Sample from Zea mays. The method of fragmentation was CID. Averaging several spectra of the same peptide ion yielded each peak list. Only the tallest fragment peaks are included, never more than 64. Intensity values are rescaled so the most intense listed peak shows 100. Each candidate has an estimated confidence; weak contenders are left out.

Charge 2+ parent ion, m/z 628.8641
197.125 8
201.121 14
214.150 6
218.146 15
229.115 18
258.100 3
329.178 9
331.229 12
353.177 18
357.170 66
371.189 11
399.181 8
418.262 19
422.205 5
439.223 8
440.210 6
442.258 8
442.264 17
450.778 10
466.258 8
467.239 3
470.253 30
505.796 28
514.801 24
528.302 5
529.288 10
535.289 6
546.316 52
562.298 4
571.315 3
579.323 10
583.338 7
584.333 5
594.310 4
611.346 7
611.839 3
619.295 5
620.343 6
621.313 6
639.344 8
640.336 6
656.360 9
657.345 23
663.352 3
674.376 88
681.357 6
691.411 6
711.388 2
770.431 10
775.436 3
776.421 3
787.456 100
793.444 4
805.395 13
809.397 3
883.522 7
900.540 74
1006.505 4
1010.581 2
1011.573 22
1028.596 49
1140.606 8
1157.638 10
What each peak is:
218.146  y(2)
331.229  y(3)
418.262  y(4)
546.316  y(5)
674.376  y(6)
787.456  y(7)
900.540  y(8)
450.778  y(8) 2+
1028.596  y(9)
514.801  y(9) 2+
1157.638  y(10)
579.323  y(10) 2+
229.115  b(2)
357.170  b(3)
470.253  b(4)
583.338  b(5)
711.388  b(6)
528.302  y(5)-H2O
529.288  y(5)-NH3
656.360  y(6)-H2O
657.345  y(6)-NH3
770.431  y(7)-NH3
883.522  y(8)-NH3
442.264  y(8)-NH3 2+
1010.581  y(9)-H2O
1011.573  y(9)-NH3
505.796  y(9)-H2O 2+
1140.606  y(10)-NH3
201.121  a(2)
329.178  a(3)
442.258  a(4)
620.343  prec-NH3 2+
353.177  int. EQL-H2O
371.189  int. EQL
584.333  b(5) isotope
Assignment: VEQLLQQSIAK (confident, 99%)
Chemical formula: C55H97N15O18 | Calculated mass: 1255.7136 Da | Intensity explained: 84% | Backbone bonds with an ion: 9 of 10